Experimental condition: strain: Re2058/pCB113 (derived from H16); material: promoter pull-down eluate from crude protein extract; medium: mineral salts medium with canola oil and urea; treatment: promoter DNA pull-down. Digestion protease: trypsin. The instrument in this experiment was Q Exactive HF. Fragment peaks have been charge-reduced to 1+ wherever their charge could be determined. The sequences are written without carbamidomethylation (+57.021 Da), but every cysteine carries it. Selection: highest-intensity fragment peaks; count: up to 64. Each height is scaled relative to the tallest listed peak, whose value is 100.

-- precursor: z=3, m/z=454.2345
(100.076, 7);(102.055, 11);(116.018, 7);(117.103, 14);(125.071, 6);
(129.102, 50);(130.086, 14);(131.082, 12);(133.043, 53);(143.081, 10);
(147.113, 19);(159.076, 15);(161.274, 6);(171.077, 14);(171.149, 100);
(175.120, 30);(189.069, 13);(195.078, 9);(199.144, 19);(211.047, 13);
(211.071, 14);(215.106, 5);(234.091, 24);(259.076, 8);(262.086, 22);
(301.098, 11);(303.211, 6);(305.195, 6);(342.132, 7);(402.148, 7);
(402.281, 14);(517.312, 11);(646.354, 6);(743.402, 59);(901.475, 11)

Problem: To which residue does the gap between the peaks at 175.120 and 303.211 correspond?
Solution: The gap amounts to 128.091; the matching residue is lysine (K) at residue mass 128.095.

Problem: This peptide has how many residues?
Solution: A total of 12 residues.

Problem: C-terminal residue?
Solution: It is arginine (R).

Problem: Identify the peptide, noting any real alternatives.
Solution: VVCTGTPEDVKR (confident, 99%)

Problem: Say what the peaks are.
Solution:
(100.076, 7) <?>;(102.055, 11) <imm(E)>;(116.018, 7) <?>;(117.103, 14) <?>;(125.071, 6) <?>;
(129.102, 50) <?>;(130.086, 14) <?>;(131.082, 12) <TG-CO internal>;(133.043, 53) <imm(C(cam))>;(143.081, 10) <?>;
(147.113, 19) <?>;(159.076, 15) <TG internal>;(161.274, 6) <?>;(171.077, 14) <?>;(171.149, 100) <a2>;
(175.120, 30) <y1>;(189.069, 13) <?>;(195.078, 9) <?>;(199.144, 19) <b2>;(211.047, 13) <?>;
(211.071, 14) <?>;(215.106, 5) <?>;(234.091, 24) <CT-CO internal>;(259.076, 8) <?>;(262.086, 22) <CT internal>;
(301.098, 11) <?>;(303.211, 6) <y2>;(305.195, 6) <?>;(342.132, 7) <PED internal>;(402.148, 7) <?>;
(402.281, 14) <y3>;(517.312, 11) <y4>;(646.354, 6) <y5>;(743.402, 59) <y6>;(901.475, 11) <y8>

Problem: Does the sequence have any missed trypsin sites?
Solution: The chain stayed uncut after K11, which makes 1.

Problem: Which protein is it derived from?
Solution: UvrABC system protein A (uvrA2, Q0K0W6), residues 960 to 971.

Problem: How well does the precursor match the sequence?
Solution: Against the calculated m/z of 454.2345, the error is 0.0 ppm.